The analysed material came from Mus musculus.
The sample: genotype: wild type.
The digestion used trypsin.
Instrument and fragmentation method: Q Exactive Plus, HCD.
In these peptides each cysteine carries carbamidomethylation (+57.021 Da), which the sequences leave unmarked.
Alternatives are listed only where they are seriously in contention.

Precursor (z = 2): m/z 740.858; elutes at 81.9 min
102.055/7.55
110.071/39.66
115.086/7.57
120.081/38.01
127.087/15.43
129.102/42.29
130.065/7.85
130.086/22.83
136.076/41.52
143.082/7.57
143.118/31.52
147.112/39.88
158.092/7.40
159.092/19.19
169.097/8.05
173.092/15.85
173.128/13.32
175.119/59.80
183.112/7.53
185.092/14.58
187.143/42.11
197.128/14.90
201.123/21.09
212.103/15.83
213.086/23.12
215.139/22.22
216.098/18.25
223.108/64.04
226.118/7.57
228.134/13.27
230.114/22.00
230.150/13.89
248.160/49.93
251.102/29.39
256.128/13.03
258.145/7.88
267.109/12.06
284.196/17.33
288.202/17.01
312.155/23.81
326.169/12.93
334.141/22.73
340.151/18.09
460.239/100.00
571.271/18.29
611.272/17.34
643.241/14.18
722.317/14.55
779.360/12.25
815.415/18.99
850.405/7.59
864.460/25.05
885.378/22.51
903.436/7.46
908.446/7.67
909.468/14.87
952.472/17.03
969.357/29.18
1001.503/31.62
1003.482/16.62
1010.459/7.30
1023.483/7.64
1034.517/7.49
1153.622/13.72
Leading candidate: SYTQWNLQPDTK (confident, 99%)
Calculated monoisotopic mass: 1479.6994 Da
Share of listed intensity explained: 36%
Cleavages seen: 5 of 11
Organism: Mus musculus
Observed mass: 1479.701 Da
Cleavage: one end was not made by the enzyme
Ion assignments:
147.112  y1
248.160  y2
460.239  y4
1001.503  y8
251.102  b2
129.102  y1-H2O
130.086  y1-NH3
230.150  y2-H2O
571.271  y5-NH3
334.141  b3-H2O
223.108  a2
136.076  immonium Y
159.092  immonium W